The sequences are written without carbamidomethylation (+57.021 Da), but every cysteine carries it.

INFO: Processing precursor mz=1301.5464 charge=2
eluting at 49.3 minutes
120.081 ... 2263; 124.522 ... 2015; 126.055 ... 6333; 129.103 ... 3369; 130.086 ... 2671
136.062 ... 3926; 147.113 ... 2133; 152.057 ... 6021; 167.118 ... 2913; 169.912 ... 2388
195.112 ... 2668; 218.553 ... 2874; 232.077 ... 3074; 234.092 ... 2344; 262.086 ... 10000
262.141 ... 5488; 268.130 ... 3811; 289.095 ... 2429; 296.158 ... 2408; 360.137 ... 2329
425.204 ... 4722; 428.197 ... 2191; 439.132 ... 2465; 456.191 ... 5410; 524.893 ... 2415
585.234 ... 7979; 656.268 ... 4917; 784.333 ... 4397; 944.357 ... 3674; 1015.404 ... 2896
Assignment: TCPPPPTCLNSNTFACGAACYDK
Certainty: 90%
Runners-up: none
Modifications: only the fixed ones; Chemical formula: C108H164N30O37S4; Calculated mass: 2601.0757 Da; Cleavages seen: 10 of 22; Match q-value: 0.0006; Species: Planoprotostelium fungivorum; Neutral mass: 2601.078 Da
What each peak is:
mz,ion
120.081,imm(F)
129.103,y1-H2O
130.086,y1-NH3
147.113,y1
167.118,internal-PP-CO
195.112,internal-PP
232.077,internal-AC
234.092,a2
262.086,b2
262.141,y2
289.095,internal-ACG
296.158,internal-PPT
360.137,internal-ACGA
425.204,y3
428.197,a4
439.132,internal-CYD
456.191,b4
585.234,y4
656.268,y5
784.333,y7
944.357,y8
1015.404,y9

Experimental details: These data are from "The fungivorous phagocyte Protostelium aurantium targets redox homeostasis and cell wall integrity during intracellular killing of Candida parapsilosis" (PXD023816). Organisms in this study: Lodderomyces parapsilosis and Planoprotostelium fungivorum. The study examines how the fungivorous amoeba Protostelium aurantium kills the pathogenic yeast Candida parapsilosis. Intracellular vesicles (cytoplasmic granules) of amoebae fed on C. parapsilosis were isolated, acid-extracted and analysed by proteomics to identify fungolytic vesicular proteins. Sample details: material: amoeba trophozoite cytoplasmic granules; medium: 2 mM phosphate buffer with Candida parapsilosis as food; extract: 2% acetic acid extract of membrane pellet, 10 kDa concentrated. Cleavage enzyme: trypsin. MS/MS acquired on Q Exactive HF.